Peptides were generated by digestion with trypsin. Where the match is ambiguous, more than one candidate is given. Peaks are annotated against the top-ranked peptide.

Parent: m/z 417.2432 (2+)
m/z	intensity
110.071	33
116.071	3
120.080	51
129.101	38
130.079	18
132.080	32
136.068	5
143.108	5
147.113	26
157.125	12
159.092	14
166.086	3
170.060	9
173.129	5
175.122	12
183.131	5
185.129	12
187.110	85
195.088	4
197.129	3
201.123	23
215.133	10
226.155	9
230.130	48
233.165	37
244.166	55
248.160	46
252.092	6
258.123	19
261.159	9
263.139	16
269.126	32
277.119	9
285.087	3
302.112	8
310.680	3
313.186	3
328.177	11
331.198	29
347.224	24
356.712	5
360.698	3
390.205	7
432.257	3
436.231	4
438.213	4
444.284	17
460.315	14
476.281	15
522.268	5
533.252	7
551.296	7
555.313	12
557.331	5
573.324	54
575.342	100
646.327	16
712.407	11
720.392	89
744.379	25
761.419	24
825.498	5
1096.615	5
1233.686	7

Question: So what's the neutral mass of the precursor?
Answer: Neutral mass = 2 × (m/z − 1.00728) = 832.472 Da.

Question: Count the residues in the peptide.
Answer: 7 residues.

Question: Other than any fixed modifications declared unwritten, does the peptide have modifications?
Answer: Negative.

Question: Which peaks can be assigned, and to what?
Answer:
ion	m/z
y(1) +K	147.113
y(2) +P	244.166
y(3) +S	331.198
y(4) +I	444.284
y(5) +E	573.324
y(6) +F	720.392
y(6) 2+	360.698
b(2) +IF	261.159
b(3) +E	390.205
y(1)-H2O	129.101
y(2)-H2O	226.155
y(3)-H2O	313.186
y(5)-H2O	555.313
a(2)	233.165
imm F	120.080

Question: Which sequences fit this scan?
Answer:
1. IFEISPK (very strong, 99%)

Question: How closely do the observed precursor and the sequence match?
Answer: With a calculated m/z of 417.2420, the error comes to +2.9 ppm.

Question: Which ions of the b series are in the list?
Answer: b2 and b3.

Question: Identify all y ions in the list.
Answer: y1, y2, y3, y4, y5 and y6.